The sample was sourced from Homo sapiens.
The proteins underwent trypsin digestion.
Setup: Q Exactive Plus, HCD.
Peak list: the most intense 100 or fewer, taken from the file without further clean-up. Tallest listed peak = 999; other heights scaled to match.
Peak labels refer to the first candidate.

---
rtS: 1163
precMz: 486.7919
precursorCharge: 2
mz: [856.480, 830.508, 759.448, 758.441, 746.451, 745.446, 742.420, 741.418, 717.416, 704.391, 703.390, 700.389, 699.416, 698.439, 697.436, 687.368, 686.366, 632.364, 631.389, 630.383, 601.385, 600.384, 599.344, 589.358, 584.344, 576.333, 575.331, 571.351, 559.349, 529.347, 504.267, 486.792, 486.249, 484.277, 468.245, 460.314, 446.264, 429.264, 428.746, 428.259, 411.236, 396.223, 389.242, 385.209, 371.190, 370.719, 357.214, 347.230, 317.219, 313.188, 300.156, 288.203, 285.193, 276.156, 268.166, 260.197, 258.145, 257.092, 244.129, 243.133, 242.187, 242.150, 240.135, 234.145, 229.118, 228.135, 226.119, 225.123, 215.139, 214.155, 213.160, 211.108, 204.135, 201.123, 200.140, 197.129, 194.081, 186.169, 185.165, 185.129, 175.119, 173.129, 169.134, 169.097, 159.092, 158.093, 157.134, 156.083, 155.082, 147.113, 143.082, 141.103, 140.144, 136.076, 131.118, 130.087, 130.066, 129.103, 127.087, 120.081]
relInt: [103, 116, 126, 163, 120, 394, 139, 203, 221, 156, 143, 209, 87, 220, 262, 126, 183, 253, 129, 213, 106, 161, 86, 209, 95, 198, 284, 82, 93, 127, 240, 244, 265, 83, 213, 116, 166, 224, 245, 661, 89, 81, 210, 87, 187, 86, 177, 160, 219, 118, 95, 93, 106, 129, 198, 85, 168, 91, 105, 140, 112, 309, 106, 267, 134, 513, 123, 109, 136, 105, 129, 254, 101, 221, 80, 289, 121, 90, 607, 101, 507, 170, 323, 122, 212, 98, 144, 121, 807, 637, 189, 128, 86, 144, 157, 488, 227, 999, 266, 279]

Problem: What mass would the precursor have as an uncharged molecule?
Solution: 971.569 Da, which is the difference m/z − 1.00728 multiplied by 2.

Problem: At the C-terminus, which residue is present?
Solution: Lysine, i.e. K.

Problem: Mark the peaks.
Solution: y1-18 (129.10), y1-17 (130.09), y1 (147.11), a2 (200.14), b2-17 (211.11), b2 (228.14), y2-18 (258.15), y2 (276.16), int LKD (357.21), y3 (389.24), y7-18^2+ (428.26), y7-17^2+ (428.75), p^2+ (486.79), y4 (504.27), b5 (584.34), y5 (632.36), b6 (697.44), b6 iso1 (698.44), y6 (745.45), y6 iso1 (746.45), y7-17 (856.48)

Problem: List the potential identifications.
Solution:
#1 VQLKDLEK: 99%

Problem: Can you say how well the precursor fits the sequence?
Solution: The error is +4.2 ppm, given a calculated m/z of 486.7898.

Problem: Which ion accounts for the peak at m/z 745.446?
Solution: The signal at m/z 745.446 corresponds to y6, namely the last 6 residues (LKDLEK), charge 1+.